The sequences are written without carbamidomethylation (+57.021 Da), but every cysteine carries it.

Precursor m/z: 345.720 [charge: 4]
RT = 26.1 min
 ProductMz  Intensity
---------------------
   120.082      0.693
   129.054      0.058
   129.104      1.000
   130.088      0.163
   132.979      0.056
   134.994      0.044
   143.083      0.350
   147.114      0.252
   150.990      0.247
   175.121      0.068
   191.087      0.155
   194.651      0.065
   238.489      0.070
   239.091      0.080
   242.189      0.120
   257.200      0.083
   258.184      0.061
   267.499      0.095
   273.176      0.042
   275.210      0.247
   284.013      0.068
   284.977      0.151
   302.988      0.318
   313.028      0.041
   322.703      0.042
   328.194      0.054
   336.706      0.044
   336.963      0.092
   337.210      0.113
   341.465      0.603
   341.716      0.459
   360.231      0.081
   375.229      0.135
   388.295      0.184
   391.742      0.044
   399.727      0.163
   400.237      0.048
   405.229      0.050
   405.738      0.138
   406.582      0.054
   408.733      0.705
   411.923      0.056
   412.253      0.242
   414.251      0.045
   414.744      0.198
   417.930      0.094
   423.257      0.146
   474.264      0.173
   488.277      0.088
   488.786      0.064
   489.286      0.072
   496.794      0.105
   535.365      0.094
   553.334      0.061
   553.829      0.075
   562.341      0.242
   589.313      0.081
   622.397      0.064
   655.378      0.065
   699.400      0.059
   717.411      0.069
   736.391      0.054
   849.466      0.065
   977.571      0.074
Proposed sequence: KKFRTPSFLKK [0.99]
Mods: none
Backbone bonds with an ion: 8 of 10
Ions assigned:
129.104 → b2 2+
120.082 → Imm-F
341.465 → precursor-NH3 4+
341.716 → precursor-NH3 4+ isotope
147.114 → y1
275.210 → y2
562.341 → y9 2+
414.744 → b7-NH3 2+
388.295 → y3
130.088 → y1-NH3
423.257 → b7 2+
375.229 → y9 3+
242.189 → internal-LK
496.794 → b8 2+
535.365 → y4
417.930 → y10 3+
488.277 → b8-NH3 2+
257.200 → b2
360.231 → y6 2+
553.829 → y9-NH3 2+
194.651 → y3 2+
622.397 → y5
553.334 → b9 2+
258.184 → y2-NH3
411.923 → b10 3+
405.229 → internal-FRT
414.251 → b7-H2O 2+
322.703 → b5-NH3 2+

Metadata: Sample: Homo sapiens. The enzyme used for digestion was trypsin. Which fragmentation method? HCD.